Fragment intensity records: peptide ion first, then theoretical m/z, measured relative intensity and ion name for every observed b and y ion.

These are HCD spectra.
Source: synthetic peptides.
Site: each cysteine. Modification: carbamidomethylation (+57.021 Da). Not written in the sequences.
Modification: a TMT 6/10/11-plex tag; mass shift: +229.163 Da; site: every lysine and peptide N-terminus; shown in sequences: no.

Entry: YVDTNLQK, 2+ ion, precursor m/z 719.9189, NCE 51
376.276 32 y1
393.234 100 b1
492.302 24 b2
504.334 14 y2
607.329 81 b3
617.418 5 y3
708.377 14 b4
731.461 2 y4
822.419 13 b5
832.509 2 y5
935.504 1 b6

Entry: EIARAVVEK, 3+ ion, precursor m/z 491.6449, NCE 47
350.221 40 b4^2+
359.213 93 b1
376.276 100 y1
385.740 6 b5^2+
435.274 12 b6^2+
472.297 69 b2
501.319 5 y7^2+
505.318 74 y2
543.334 46 b3
549.329 8 b8^2+
557.861 11 y8^2+
604.387 53 y3
703.455 14 y4
774.492 15 y5

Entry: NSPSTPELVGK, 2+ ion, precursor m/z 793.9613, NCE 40
344.213 96 b1
376.276 33 y1
431.245 81 b2
433.297 100 y2
436.276 2 y6^2+
528.298 3 b3
532.366 42 y3
615.330 27 b4
645.450 29 y4
716.378 34 b5
774.492 6 y5
871.545 60 y6
942.473 24 b7
972.593 7 y7
1055.557 14 b8
1059.625 4 y8
1154.625 7 b9
1156.677 14 y9
1211.647 1 b10
1243.710 4 y10

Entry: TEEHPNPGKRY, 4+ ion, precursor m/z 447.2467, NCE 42
182.081 2 y1
331.218 20 b1
338.182 4 y2
363.685 7 b4^2+
376.734 4 y4^2+
425.261 41 y5^2+
460.260 70 b2
469.232 3 b6^2+
482.282 19 y6^2+
530.809 38 y7^2+
589.303 100 b3
599.338 2 y8^2+
726.362 17 b4
849.514 9 y5
1060.610 2 y7

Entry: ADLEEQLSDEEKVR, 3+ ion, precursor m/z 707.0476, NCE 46
175.119 40 y1
274.187 6 y2
301.207 17 b1
316.226 4 y3^2+
380.748 4 y4^2+
416.234 100 b2
445.269 9 y5^2+
529.318 38 b3
658.361 53 b4
731.391 4 y10^2+
760.488 3 y4
787.404 22 b5
889.530 8 y5
915.462 9 b6
1004.557 2 y6
1028.546 2 b7
1091.589 6 y7
1204.673 2 y8
1230.605 1 b9
1461.775 1 y10

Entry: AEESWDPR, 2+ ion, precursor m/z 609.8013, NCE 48
175.119 100 y1
272.172 92 y2
301.207 12 b1
387.199 6 y3
430.250 14 b2
559.292 11 b3
646.325 5 b4
947.431 1 b6

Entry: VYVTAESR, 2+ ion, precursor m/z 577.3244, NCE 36
175.119 27 y1
262.151 100 y2
329.239 38 b1
391.194 2 y3
462.231 4 y4
492.302 29 b2
563.278 11 y5
591.370 27 b3
662.347 12 y6
692.418 27 b4
763.455 30 b5
825.410 44 y7
892.498 44 b6
979.530 10 b7

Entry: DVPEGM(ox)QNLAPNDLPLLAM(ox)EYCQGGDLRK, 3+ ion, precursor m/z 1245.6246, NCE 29
323.234 71 y3^2+
345.197 41 b1
376.276 24 y1
444.266 82 b2
581.814 6 y8^2+
645.461 47 y3
663.345 18 y9^2+
670.361 24 b4
727.382 12 b5
727.867 6 y10^2+
801.384 6 y11^2+
836.903 12 y12^2+
893.445 6 y13^2+
998.513 47 y15^2+
1002.476 12 b7
1055.055 59 y16^2+
1112.569 6 y17^2+
1116.519 18 b8
1162.620 12 y8
1218.117 53 y19^2+
1229.603 35 b9
1253.635 24 y20^2+
1300.641 100 b10
1310.177 6 y21^2+
1325.683 18 y9
1454.726 6 y10
1601.761 6 y11
1626.763 24 b13
1646.304 12 y27^2+
1672.798 12 y12
1739.847 12 b14
1996.019 12 y15

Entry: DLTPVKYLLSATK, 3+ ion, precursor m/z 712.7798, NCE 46
345.197 100 b1
376.276 32 y1
458.281 46 b2
477.323 23 y2
548.361 18 y3
556.858 29 b6^2+
559.329 56 b3
635.393 37 y4
638.389 24 b7^2+
656.382 4 b4
691.445 3 y8^2+
694.931 11 b8^2+
748.477 22 y5
751.473 4 b9^2+
755.450 14 b5
789.505 6 y10^2+
794.989 3 b10^2+
840.029 1 y11^2+
861.561 12 y6
1024.624 10 y7
1112.708 2 b6
1275.771 1 b7